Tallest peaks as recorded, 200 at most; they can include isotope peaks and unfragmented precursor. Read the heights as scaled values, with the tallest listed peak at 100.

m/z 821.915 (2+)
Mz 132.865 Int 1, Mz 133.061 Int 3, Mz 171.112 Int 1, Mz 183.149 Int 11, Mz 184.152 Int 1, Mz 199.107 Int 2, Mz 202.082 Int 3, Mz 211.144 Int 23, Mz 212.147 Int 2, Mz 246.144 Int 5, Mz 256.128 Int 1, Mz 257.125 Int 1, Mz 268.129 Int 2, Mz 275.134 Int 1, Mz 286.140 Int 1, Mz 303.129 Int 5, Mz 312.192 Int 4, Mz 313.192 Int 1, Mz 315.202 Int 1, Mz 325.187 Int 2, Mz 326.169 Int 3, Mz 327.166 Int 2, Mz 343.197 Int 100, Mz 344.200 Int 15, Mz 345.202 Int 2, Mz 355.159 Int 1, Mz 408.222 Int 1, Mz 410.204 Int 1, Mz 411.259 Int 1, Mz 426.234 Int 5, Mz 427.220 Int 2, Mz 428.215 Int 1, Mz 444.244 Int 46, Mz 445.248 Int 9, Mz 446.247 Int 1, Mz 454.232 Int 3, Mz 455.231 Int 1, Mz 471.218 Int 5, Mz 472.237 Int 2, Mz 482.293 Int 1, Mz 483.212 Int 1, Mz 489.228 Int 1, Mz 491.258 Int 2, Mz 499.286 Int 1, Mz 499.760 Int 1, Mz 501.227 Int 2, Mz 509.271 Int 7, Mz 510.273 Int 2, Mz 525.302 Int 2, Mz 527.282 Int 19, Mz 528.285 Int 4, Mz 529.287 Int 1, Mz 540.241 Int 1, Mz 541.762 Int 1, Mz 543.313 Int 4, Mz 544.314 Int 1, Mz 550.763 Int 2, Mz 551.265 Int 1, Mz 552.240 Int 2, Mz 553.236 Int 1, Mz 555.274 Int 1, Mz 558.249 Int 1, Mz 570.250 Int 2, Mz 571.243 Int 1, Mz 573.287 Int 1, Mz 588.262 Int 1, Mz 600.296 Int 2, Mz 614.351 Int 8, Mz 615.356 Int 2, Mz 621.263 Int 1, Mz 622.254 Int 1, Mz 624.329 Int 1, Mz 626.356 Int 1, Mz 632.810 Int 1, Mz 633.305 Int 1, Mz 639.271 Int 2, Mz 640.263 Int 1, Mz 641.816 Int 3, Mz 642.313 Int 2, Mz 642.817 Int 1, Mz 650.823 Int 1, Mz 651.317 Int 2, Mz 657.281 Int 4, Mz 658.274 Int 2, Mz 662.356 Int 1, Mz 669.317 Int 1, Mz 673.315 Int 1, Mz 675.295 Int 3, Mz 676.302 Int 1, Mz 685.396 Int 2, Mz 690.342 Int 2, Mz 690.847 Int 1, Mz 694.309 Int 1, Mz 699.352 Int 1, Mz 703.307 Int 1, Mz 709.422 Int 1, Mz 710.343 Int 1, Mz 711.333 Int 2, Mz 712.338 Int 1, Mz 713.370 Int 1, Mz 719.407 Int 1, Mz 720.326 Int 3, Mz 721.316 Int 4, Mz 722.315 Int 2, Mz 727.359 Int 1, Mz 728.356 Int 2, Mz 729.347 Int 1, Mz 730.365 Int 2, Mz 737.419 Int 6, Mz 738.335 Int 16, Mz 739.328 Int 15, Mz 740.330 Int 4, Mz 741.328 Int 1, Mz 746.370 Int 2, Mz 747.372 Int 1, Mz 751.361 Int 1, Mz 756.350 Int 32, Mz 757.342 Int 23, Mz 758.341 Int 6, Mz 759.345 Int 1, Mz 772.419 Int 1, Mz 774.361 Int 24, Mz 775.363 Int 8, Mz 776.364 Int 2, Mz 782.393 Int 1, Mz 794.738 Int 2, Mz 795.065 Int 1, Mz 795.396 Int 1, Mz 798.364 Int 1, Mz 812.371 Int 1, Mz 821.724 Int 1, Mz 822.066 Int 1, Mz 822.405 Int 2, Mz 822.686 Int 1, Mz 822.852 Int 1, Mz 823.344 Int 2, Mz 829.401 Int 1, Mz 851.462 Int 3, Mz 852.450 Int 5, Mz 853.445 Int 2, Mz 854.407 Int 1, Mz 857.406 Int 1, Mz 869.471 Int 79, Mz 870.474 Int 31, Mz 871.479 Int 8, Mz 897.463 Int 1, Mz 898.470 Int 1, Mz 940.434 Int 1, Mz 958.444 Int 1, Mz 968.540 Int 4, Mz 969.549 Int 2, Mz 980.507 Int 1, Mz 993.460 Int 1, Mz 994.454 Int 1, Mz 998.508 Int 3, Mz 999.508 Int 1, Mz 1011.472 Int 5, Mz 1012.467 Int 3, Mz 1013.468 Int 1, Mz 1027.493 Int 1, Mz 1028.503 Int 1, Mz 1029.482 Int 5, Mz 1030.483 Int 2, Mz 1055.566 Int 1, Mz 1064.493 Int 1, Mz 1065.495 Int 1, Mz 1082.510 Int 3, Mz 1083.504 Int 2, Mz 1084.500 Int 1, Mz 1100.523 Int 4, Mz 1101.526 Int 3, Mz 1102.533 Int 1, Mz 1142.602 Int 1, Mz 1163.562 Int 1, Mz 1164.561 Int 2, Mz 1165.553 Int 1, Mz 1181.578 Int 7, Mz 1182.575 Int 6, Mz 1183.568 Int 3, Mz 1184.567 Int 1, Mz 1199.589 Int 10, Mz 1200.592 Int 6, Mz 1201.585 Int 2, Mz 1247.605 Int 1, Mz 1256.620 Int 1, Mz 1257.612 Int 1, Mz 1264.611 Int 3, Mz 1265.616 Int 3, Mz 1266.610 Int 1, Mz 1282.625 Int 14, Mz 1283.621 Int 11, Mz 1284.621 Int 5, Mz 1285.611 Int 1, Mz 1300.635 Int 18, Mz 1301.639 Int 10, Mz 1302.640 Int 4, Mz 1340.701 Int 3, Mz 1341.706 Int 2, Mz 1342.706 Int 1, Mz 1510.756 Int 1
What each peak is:
- 133.061: y1 +N
- 246.144: y2 +L
- 343.197: y3 +P
- 444.244: y4 +T
- 543.313: y5 +V
- 614.351: y6 +A
- 772.419: y8 +SA
- 869.471: y9 +P
- 968.540: y10 +V
- 1055.566: y11 +S
- 1142.602: y12 +S
- 1340.701: y14 +PT
- 202.082: b2 +SN
- 303.129: b3 +T
- 501.227: b5 +PT
- 588.262: b6 +S
- 675.295: b7 +S
- 774.361: b8 +V
- 958.444: b10 +PS
- 1029.482: b11 +A
- 1100.523: b12 +A
- 1199.589: b13 +V
- 1300.635: b14 +T
- 325.187: y3-H2O
- 326.169: y3-NH3
- 426.234: y4-H2O
- 427.220: y4-NH3
- 525.302: y5-H2O
- 851.462: y9-H2O
- 852.450: y9-NH3
- 570.250: b6-H2O
- 657.281: b7-H2O
- 756.350: b8-H2O
- 757.342: b8-NH3
- 940.434: b10-H2O
- 1011.472: b11-H2O
- 1082.510: b12-H2O
- 1181.578: b13-H2O
- 1282.625: b14-H2O
- 275.134: a3
- 746.370: a8
- 171.112: int AV
- 183.149: int PL-CO
- 199.107: int TP
- 211.144: int PL
- 256.128: int PSA
- 268.129: int PTS-H2O
- 286.140: int PTS
- 312.192: int TPL
- 327.166: int PSAA
- 411.259: int VTPL
- 472.237: int PTSSV
- 527.282: int PSAAVT
- 184.152: int PL-CO+i
- 212.147: int PL+i
- 313.192: int TPL+i
- 344.200: y3+i
- 345.202: y3+2i
- 445.248: y4+i
- 446.247: y4+2i
- 528.285: int PSAAVT+i
- 529.287: int PSAAVT+2i
- 544.314: y5+i
- 615.356: y6+i
- 676.302: b7+i
- 747.372: a8+i
- 758.341: b8-NH3+i
- 759.345: b8-NH3+2i
- 775.363: b8+i
- 776.364: b8+2i
- 853.445: y9-NH3+i
- 870.474: y9+i
- 871.479: y9+2i
- 969.549: y10+i
- 1012.467: b11-H2O+i
- 1013.468: b11-H2O+2i
- 1030.483: b11+i
- 1101.526: b12+i
- 1102.533: b12+2i
- 1182.575: b13-H2O+i
- 1200.592: b13+i
- 1201.585: b13+2i
- 1283.621: b14-H2O+i
- 1284.621: b14-H2O+2i
- 1301.639: b14+i
- 1302.640: b14+2i
- 1341.706: y14+i
- 1342.706: y14+2i
Suggested sequence: SNTPTSSVPSAAVTPLN - near certain
Modified residues: none
Calculated monoisotopic mass: 1641.8210 Da
Matched intensity: 78%
From protein: C-Jun-amino-terminal kinase-interacting protein 3 (MAPK8IP3, Q9UPT6)
Residues: 273-289
Organism: Homo sapiens
Neutral mass: 1641.815 Da

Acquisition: The biological source of the sample is Homo sapiens. The spectra were recorded with HCD fragmentation.